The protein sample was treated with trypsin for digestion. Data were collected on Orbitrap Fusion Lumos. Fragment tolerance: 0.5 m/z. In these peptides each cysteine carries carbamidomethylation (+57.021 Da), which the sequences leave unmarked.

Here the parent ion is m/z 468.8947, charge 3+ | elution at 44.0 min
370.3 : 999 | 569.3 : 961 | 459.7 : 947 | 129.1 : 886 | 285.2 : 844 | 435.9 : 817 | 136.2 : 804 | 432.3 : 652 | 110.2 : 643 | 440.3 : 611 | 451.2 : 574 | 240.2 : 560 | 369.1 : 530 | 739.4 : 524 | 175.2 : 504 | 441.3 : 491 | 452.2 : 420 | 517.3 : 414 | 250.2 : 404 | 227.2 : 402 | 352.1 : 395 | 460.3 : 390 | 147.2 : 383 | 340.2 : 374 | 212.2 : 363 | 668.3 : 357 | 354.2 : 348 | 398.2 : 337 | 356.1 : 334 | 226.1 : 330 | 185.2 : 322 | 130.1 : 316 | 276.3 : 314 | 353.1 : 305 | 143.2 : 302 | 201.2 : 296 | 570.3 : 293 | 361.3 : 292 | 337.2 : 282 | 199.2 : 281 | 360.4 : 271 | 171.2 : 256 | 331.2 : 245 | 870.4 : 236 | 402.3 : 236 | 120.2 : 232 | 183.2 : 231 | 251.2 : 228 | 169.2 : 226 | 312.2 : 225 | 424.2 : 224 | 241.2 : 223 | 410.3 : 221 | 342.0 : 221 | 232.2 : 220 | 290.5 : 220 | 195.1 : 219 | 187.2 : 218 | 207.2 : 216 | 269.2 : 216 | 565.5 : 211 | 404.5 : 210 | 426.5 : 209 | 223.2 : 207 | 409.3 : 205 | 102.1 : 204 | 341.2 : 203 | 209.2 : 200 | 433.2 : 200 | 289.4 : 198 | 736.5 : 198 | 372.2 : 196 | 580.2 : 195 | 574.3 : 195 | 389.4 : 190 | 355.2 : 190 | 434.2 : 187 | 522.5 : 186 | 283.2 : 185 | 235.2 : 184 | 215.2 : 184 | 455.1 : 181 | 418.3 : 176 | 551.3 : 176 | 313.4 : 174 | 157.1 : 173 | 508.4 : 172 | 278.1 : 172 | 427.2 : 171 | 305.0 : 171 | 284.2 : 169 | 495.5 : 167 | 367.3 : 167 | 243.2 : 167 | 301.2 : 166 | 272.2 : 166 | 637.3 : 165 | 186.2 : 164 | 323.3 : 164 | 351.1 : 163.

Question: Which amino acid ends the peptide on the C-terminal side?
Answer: Arginine, i.e. R.

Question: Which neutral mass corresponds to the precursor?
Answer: Evaluating 3 × (m/z − 1.00728) gives 1403.662 Da.

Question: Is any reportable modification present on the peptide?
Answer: None.

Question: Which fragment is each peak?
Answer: 175.2 y1+ +R; 232.2 y2+ +G; 331.2 y3+ +V; 432.3 y4+ +T; 569.3 y5+ +H; 739.4 y7+ +GL; 370.3 y7++; 870.4 y8+ +M; 435.9 y8++; 517.3 y9++ +Y; 574.3 y10++ +N; 372.2 b3+ +EQN; 110.2 Imm-H; 136.2 Imm-Y; 433.2 y4+ isotope; 570.3 y5+ isotope

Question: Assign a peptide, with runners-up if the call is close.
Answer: EQNYMGLHTVGR (prob. 0.99)

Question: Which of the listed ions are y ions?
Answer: y1, y2, y3, y4, y5, y7, y8, y9 and y10.

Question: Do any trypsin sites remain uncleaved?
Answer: No, none.

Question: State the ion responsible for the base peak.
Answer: Assignment for m/z 370.3: y7++, i.e. the last 7 residues (GLHTVGR), charge 2+.

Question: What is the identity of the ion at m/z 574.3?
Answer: The peak at m/z 574.3 is assigned to y10++, which represents the last 10 residues (NYMGLHTVGR), charge 2+.